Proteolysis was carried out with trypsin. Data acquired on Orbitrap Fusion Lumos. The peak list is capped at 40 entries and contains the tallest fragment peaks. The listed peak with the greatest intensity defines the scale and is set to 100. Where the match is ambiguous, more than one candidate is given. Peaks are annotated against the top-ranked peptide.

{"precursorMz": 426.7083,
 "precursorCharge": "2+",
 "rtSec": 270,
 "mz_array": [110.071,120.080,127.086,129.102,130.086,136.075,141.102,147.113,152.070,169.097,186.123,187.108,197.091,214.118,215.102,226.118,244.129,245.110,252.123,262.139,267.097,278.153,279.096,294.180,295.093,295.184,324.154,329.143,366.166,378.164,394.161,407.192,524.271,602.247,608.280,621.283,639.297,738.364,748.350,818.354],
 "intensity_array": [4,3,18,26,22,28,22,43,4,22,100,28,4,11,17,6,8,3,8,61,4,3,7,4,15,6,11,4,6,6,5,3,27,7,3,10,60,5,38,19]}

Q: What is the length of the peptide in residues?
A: A total of 7 residues.

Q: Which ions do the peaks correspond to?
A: 129.102 -> y1-H2O; 130.086 -> y1-NH3; 136.075 -> imm. Y; 147.113 -> y1; 186.123 -> a2; 187.108 -> VD-CO internal; 197.091 -> b2-NH3; 214.118 -> b2; 215.102 -> VD internal; 244.129 -> y2-H2O; 245.110 -> y2-NH3; 262.139 -> y2; 279.096 -> YD internal; 329.143 -> b3; 378.164 -> DVY internal; 407.192 -> y3-H2O; 524.271 -> y4; 621.283 -> y5-H2O; 639.297 -> y5; 738.364 -> y6

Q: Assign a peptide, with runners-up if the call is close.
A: NVDVYDK [0.99]

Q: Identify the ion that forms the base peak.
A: It is a2 at m/z 186.123: the first 2 residues (NV), charge 1+, minus CO.

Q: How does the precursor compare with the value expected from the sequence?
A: Using the theoretical m/z of 426.7085, one obtains an error of -0.5 ppm.

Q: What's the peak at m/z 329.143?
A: The peak at m/z 329.143 comes from b3, that is, the first 3 residues (NVD), charge 1+.

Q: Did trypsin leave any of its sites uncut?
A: No missed sites.